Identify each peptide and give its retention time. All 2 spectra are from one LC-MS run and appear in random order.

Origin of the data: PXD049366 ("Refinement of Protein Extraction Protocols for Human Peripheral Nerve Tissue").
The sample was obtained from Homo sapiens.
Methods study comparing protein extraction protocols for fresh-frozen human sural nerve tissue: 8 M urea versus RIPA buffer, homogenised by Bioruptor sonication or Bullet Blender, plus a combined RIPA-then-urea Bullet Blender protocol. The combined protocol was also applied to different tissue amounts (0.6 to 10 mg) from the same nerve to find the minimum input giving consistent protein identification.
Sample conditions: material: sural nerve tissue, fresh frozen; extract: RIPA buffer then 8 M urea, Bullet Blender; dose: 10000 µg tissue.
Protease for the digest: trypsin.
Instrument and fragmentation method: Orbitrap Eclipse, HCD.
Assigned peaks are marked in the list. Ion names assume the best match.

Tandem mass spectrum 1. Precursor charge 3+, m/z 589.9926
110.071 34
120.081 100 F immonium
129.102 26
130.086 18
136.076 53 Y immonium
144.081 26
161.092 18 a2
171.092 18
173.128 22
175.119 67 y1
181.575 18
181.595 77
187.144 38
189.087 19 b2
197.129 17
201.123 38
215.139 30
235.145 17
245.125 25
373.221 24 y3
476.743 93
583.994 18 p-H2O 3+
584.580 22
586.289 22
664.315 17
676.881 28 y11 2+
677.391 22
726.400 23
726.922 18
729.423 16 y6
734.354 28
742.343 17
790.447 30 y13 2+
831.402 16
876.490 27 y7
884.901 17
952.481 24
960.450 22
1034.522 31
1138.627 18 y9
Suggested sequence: TSQVTLYVFEKVPTR
Certainty: firm, 99%
Recorded at 86.8 min

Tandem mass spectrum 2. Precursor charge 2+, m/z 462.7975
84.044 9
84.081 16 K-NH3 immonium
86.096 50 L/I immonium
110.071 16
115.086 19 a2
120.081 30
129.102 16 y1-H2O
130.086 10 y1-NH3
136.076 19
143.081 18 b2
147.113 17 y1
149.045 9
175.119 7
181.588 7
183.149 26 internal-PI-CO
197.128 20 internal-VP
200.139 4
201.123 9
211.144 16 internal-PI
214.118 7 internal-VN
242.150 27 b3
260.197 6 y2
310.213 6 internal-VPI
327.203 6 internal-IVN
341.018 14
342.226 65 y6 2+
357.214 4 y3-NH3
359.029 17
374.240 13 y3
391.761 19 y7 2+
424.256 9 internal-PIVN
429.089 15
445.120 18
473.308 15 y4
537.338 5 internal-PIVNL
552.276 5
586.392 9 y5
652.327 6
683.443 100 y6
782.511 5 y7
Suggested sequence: AAVPIVNLK
Certainty: firm, 99%
Recorded at 67.8 min